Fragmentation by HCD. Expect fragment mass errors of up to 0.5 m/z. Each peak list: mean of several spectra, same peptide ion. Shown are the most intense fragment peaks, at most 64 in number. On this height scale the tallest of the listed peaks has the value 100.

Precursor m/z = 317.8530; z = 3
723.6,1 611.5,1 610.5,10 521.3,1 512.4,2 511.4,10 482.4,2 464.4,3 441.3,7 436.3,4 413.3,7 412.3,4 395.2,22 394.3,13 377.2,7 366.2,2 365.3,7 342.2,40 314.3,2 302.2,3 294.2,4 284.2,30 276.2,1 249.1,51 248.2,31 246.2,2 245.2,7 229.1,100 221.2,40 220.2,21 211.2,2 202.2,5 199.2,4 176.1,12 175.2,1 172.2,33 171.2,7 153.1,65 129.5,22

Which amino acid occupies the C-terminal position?
K, lysine.

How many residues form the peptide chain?
Number of residues: 8.

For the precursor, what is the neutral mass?
The m/z less the proton mass (1.00728), all multiplied by 3, is 950.537 Da.

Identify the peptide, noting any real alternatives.
PMIVVQHK
Assignment confidence: 99%

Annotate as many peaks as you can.
y2 (284.2) | y3 (412.3) | y4 (511.4) | y5 (610.5) | y6 (723.6) | b2 (229.1) | b3 (342.2) | b4 (441.3) | b4^2 (221.2) | y3-17 (395.2) | b2-18 (211.2) | y3-18 or b7-18^2 (394.3) | y4 M+1 (512.4) | y5 M+1 (611.5)